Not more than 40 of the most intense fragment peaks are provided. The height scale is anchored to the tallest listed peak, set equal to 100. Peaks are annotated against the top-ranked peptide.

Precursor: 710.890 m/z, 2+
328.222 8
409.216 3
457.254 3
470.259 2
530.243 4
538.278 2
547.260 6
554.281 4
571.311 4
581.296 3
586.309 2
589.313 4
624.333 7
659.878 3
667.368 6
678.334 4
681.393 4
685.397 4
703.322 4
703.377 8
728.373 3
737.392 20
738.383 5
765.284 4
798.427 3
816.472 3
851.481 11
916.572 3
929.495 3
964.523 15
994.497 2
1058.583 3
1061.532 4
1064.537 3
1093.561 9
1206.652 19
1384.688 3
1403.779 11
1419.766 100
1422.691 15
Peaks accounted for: 409.216 (y3+ +YAR) | 737.392 (y5+ +NK[+86.0368]) | 964.523 (y7+ +NL) | 1093.561 (y8+ +E) | 1206.652 (y9+ +I) | 328.222 (b3+ +TLI) | 571.311 (b5+ +EN) | 798.427 (b7+ +LN) | 538.278 (y8-H2O++) | 554.281 (b5-NH3+) | 667.368 (b6-NH3+) | 470.259 (internal LIEN)
Rank 1: TLIENLNK[+86.0368]YAR
Chance of being right: 0.90
Modified residues: hydroxyisobutyrylation on K8
Elemental formula: C63H105N17O20
Calculated monoisotopic mass: 1419.7722 Da
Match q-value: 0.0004
Source protein: ER degradation-enhancing alpha-mannosidase-like protein 3 (Edem3, Q2HXL6)
Protein positions: 429-439
Species: Mus musculus
Observed mass: 1419.765 Da
Order taken from the database: T1-L2, Y9-R11

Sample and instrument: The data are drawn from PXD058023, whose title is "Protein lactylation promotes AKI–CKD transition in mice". Material from Mus musculus was analysed. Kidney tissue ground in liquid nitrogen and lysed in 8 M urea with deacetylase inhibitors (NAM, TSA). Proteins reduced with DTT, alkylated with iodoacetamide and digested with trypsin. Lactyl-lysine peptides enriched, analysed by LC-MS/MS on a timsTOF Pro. Sample conditions: material: kidney. Protease: trypsin. MS instrument: timsTOF Pro. Processing: isotope clusters collapsed and converted to charge 1; other peaks left as measured.